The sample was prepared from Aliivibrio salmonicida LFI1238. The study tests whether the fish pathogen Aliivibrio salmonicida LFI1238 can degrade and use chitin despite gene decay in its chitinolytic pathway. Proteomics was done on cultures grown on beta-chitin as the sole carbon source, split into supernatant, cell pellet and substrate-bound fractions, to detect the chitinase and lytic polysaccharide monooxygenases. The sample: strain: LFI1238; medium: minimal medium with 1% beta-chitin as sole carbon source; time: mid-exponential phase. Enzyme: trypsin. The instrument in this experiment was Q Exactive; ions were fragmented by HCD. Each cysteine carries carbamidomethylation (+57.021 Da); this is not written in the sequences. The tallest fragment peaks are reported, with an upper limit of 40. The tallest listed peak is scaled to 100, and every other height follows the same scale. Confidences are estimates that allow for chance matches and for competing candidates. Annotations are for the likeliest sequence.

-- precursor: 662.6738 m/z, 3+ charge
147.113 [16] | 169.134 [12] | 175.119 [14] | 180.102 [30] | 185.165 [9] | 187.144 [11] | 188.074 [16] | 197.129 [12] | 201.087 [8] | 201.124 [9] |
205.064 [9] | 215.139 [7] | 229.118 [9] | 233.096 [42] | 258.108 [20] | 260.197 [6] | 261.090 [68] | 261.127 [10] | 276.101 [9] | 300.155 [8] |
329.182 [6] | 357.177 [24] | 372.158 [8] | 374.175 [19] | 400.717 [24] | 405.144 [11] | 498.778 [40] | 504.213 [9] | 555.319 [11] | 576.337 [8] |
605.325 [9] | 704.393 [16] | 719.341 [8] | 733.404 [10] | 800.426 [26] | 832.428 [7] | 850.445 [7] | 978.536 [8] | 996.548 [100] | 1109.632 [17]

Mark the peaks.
{"y1 +K": 147.113, "y2 +L": 260.197, "y6": 576.337, "y8 +HS": 800.426, "y8^2": 400.717, "y10 +PV": 996.548, "y10^2": 498.778, "y11 +I": 1109.632, "y11^2": 555.319, "y15^2": 733.404, "b2 +ME": 261.090, "b3 +L": 374.175, "y10-H2O": 978.536, "a2": 233.096, "int(PV-CO)": 169.134, "int(TL-CO)": 187.144, "int(PV)": 197.129, "int(AE)": 201.087, "int(EV-CO)": 201.124, "int(M(ox)G)": 205.064, "int(TL)": 215.139, "int(EV)": 229.118, "int(GAE)": 258.108, "int(LM(ox))": 261.127, "int(M(ox)GA)": 276.101, "int(AEV)": 300.155, "int(GAEV)": 357.177, "int(M(ox)GAE)": 405.144}

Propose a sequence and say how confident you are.
1. MELM(ox)GAEVIPVHSGSATLK, secure

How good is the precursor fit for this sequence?
The error is +1.7 ppm, given a calculated m/z of 662.6727.

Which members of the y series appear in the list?
y1, y2, y6, y8, y10, y11 and y15.